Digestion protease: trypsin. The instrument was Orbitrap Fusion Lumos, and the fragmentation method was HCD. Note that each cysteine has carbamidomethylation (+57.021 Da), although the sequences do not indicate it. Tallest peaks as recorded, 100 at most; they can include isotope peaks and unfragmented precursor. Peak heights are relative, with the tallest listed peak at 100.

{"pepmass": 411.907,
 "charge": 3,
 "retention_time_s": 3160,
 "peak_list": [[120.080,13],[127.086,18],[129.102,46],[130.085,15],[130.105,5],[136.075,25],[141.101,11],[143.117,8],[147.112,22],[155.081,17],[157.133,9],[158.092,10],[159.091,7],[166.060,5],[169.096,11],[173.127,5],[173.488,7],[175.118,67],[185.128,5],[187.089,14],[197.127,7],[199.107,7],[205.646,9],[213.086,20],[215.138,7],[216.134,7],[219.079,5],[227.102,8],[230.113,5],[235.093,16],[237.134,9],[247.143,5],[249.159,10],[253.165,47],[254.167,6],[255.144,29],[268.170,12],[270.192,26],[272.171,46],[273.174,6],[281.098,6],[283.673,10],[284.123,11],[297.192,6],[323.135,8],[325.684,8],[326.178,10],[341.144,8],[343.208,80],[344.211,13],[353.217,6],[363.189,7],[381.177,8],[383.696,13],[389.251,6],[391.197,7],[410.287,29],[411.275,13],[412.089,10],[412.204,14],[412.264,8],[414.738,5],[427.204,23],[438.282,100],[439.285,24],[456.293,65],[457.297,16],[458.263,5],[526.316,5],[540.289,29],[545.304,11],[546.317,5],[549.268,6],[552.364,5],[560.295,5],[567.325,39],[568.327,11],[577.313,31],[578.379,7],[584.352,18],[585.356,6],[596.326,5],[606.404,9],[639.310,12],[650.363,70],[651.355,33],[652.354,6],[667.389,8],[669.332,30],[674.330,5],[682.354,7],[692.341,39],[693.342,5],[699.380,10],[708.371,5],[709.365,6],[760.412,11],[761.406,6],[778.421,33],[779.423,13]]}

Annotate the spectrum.
175.118 (y1), 272.171 (y2), 343.208 (y3), 456.293 (y4), 584.352 (y5), 699.380 (y6), 270.192 (b2), 438.282 (b4), 268.170 (b5^2), 650.363 (b6), 325.684 (b6^2), 778.421 (b7), 158.092 (y1-NH3), 255.144 (y2-NH3), 326.178 (y3-NH3), 567.325 (y5-NH3), 682.354 (y6-NH3), 253.165 (b2-NH3), 127.086 (b2-NH3^2), 760.412 (b7-H2O), 410.287 (a4), 141.101 (int(PA-CO)), 157.133 (int(LA-CO)), 169.096 (int(PA)), 185.128 (int(LA)), 213.086 (int(PD)), 284.123 (int(APD)), 341.144 (int(PDQ)), 381.177 (int(PAPD)), 254.167 (b2-NH3 iso1), 273.174 (y2 iso1), 344.211 (y3 iso1), 439.285 (b4 iso1), 457.297 (y4 iso1), 568.327 (y5-NH3 iso1), 585.356 (y5 iso1), 779.423 (b7 iso1)

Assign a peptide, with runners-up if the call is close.
LRPAPDQLAPR
Confidence in the match: secure, 99%

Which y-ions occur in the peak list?
y1, y2, y3, y4, y5 and y6.

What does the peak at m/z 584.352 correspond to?
m/z 584.352 is assigned as y5, that is, the last 5 residues (QLAPR), charge 1+.

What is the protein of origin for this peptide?
Steryl-sulfatase (Sts, P50427), residues 548 to 558.